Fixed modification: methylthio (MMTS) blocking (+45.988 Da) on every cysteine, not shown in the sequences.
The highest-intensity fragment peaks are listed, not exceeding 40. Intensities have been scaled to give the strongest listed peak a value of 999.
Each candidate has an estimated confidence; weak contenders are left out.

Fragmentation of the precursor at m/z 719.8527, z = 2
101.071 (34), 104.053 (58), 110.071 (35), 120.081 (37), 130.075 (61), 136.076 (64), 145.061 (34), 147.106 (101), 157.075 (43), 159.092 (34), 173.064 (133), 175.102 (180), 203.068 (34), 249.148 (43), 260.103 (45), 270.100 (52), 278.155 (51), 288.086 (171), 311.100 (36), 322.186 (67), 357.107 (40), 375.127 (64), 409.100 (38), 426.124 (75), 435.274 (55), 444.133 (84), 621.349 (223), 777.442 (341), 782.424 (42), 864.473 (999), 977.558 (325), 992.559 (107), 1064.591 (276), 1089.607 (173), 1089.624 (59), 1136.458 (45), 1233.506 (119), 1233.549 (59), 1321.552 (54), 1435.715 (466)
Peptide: DGDSSISGVWLFR - 0.99
Modifications: none; Formula: C64H95N17O21; Monoisotopic mass: 1437.6888 Da; Error: +1.4 ppm; Share of listed intensity explained: 55%; Bonds covered: 8 of 12; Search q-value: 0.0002; Residues whose order the peaks leave open: D1-D3, G8-V9, F12-R13
Peak identities:
immonium F: 120.081
a2: 145.061
immonium W: 159.092
internal DS: 203.068
b3: 288.086
y2: 322.186
b4-H2O: 357.107
y3: 435.274
b5-H2O: 444.133
y4: 621.349
y6: 777.442
y7: 864.473
y8: 977.558
y9: 1064.591

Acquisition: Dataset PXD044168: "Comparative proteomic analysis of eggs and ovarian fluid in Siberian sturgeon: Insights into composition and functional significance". Derived from Acipenser baerii. Digested with trypsin. MS/MS acquired on Orbitrap Exploris 480.